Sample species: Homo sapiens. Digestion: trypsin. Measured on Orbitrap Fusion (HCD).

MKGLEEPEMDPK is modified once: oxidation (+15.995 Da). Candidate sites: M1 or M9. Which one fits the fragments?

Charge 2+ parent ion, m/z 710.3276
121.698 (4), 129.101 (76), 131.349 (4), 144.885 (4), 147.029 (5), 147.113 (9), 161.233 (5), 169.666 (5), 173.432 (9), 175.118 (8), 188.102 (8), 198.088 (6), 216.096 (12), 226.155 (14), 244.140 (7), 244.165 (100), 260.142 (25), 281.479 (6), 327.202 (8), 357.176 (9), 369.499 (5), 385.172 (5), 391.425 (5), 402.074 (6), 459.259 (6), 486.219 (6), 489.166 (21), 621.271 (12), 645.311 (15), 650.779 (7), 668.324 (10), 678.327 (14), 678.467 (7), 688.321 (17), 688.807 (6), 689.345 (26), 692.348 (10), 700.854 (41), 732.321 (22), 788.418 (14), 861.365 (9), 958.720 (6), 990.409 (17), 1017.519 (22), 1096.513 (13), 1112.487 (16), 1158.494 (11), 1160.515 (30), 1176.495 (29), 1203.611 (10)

The signal assigned to b2 at 260.142, y6 at 732.321 and y10 at 1160.515 is compatible with M9 and not with M1. The site is M9, and the peptide is written MKGLEEPEM[+15.9949]DPK.

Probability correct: 0.99
What each peak is:
* 147.11 = y1
* 244.17 = y2
* 732.32 = y6
* 861.37 = y7
* 990.41 = y8
* 1160.52 = y10
* 260.14 = b2
* 1176.50 = b10
* 129.10 = y1-H2O
* 226.16 = y2-H2O
* 668.32 = y6-CH4SO
* 1096.51 = y10-CH4SO
* 1112.49 = b10-CH4SO
* 678.33 = precursor-CH4SO^2+
* 489.17 = internal-PEM[+15.9949]D
Probably co-isolated: QSSVTQVTEQSPK (2+), giving b2 216.10, y4 459.26, y6 689.35, y7 788.42, y9 1017.52